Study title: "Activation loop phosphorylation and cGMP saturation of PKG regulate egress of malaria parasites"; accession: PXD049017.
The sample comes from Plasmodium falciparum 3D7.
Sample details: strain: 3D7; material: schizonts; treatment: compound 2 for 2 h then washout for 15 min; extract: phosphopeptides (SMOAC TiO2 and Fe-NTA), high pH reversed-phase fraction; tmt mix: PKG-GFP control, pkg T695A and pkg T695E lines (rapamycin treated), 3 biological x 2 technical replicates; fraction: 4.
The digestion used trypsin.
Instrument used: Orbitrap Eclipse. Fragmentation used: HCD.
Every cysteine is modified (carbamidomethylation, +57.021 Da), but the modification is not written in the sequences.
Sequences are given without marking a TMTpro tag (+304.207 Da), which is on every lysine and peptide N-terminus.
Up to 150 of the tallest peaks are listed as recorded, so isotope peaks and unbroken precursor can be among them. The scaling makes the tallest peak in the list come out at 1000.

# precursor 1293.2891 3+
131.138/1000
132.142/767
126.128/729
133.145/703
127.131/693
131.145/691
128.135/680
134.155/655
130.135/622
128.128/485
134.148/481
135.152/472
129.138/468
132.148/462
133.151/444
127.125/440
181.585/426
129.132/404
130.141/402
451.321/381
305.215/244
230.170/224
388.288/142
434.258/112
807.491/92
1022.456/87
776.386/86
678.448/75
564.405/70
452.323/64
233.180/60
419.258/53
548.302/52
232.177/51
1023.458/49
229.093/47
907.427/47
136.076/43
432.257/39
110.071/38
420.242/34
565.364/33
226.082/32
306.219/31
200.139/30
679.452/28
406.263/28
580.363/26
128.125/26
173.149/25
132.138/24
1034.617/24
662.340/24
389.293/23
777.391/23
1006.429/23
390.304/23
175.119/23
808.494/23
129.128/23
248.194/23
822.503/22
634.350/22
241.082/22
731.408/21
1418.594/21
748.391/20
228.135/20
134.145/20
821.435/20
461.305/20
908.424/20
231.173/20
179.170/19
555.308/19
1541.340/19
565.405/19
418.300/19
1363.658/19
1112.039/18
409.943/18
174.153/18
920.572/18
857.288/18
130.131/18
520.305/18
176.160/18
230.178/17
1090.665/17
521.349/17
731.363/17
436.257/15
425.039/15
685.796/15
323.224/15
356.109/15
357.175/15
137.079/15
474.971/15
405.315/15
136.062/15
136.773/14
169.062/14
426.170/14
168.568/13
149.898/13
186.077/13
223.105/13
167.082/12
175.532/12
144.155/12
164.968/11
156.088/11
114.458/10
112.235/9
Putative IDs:
#1 ENNNMDM(ox)S(ph)NEFIKEEEANNIENIK (firm, 99%)
PTMs: oxidation on M7 and phosphorylation on S8
Formula: C141[13C]21H261N36[15N]6O60PS2
Calculated mass: 3876.8369 Da
Bond coverage: 12 of 23
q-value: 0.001
Peak assignments: 451.321 -> y1, 564.405 -> y2, 678.448 -> y3, 807.491 -> y4, 920.572 -> y5, 1034.617 -> y6, 434.258 -> b1, 548.302 -> b2, 662.340 -> b3, 776.386 -> b4, 907.427 -> b5, 1022.456 -> b6, 406.263 -> a1, 520.305 -> a2, 634.350 -> a3, 748.391 -> a4, 357.175 -> int. NIE, 822.503 -> int. EFIK, 305.215 -> intact tag, 126.128 -> reporter, 127.125 -> reporter, 127.131 -> reporter, 128.125 -> reporter, 128.128 -> reporter, 128.135 -> reporter, 129.128 -> reporter, 129.132 -> reporter, 129.138 -> reporter, 130.131 -> reporter, 130.135 -> reporter, 130.141 -> reporter, 131.138 -> reporter, 131.145 -> reporter, 132.138 -> reporter, 132.142 -> reporter, 132.148 -> reporter, 133.145 -> reporter, 133.151 -> reporter, 134.145 -> reporter, 134.148 -> reporter, 134.155 -> reporter, 135.152 -> reporter, 306.219 -> intact tag isotope, 452.323 -> y1 isotope, 565.405 -> y2 isotope, 679.452 -> y3 isotope, 777.391 -> b4 isotope, 808.494 -> y4 isotope, 908.424 -> b5 isotope, 1023.458 -> b6 isotope